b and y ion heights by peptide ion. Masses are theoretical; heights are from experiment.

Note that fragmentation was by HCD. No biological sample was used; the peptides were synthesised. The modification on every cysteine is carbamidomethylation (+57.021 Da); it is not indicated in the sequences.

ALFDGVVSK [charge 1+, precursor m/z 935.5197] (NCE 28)
```
603.314 100 <b6>
489.303 90 <y5>
333.213 75 <y3>
702.382 34 <b7>
751.398 34 <y7>
504.245 33 <b5>
604.330 29 <y6>
234.145 20 <y2>
432.282 19 <y4>
447.224 11 <b4>
789.414 11 <b8>
185.128 10 <b2>
332.197 7 <b3>
147.113 6 <y1>
864.483 5 <y8>
```

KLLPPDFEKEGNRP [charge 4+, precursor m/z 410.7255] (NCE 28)
```
355.270 100 <b3>
546.259 94 <y9^2>
594.786 88 <y10^2>
116.071 68 <y1>
488.746 50 <y8^2>
452.323 47 <b4>
572.279 35 <y5>
700.374 25 <y6>
443.236 20 <y4>
429.211 18 <y11^3>
415.212 15 <y7^2>
350.690 14 <y6^2>
242.186 12 <b2>
829.416 10 <y7>
```

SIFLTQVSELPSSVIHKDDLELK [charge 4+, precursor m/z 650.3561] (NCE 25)
```
740.904 100 <y13^2>
905.483 38 <y16^2>
201.123 26 <b2>
494.272 23 <y13^3>
797.446 20 <y14^2>
861.967 18 <y15^2>
800.100 15 <y21^3>
713.383 10 <y19^3>
348.192 10 <b3>
955.017 8 <y17^2>
732.377 8 <y6>
147.113 7 <y1>
260.197 7 <y2>
690.382 6 <b6>
692.378 6 <y12^2>
780.409 6 <b21^3>
1005.525 6 <b9>
531.966 5 <y14^3>
1069.571 5 <y19^2>
562.324 4 <b5>
461.276 4 <b4>
737.395 4 <b20^3>
679.700 3 <y18^3>
```

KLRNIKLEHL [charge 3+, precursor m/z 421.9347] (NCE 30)
```
566.851 100 <b9^2>
568.351 58 <y9^2>
269.161 32 <y2>
511.287 31 <y4>
132.102 29 <y1>
511.809 22 <y8^2>
625.414 22 <b5>
377.258 17 <b6^2>
639.382 13 <y5>
398.203 11 <y3>
498.322 6 <b8^2>
313.211 6 <b5^2>
433.800 4 <b7^2>
995.636 4 <b8>
320.195 3 <y5^2>
753.509 3 <b6>
398.287 2 <b3>
376.737 2 <y6^2>
866.593 2 <b7>
242.186 2 <b2>
256.669 1 <b4^2>
199.647 1 <b3^2>
752.466 1 <y6>
```

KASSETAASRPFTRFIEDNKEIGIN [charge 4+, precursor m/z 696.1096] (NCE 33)
```
133.061 100 <y1>
789.396 37 <b21^3>
200.139 31 <b2>
885.112 29 <y24^3>
746.382 27 <b20^3>
861.433 25 <y23^3>
246.145 25 <y2>
703.684 21 <b19^3>
846.098 21 <b23^3>
832.422 19 <y22^3>
665.669 18 <b18^3>
827.091 16 <b22^3>
1055.022 14 <b19^2>
416.250 11 <y4>
803.412 11 <y21^3>
495.254 9 <b10^2>
303.166 9 <y3>
1204.614 7 <y21^2>
998.000 7 <b18^2>
287.171 7 <b3>
760.397 6 <y20^3>
989.501 5 <b10>
646.330 4 <y11^2>
787.431 4 <y7>
883.793 4 <b24^3>
584.313 4 <b16^3>
503.246 3 <b5>
497.595 3 <b14^3>
675.331 3 <b7>
896.965 3 <y15^2>
1018.532 2 <y17^2>
1183.590 2 <b21^2>
604.294 2 <b6>
703.036 2 <y18^3>
545.293 2 <y5>
374.203 2 <b4>
726.715 2 <y19^3>
745.889 2 <b14^2>
627.327 2 <b17^3>
679.357 1 <y17^3>
617.315 1 <b12^2>
598.312 1 <y15^3>
```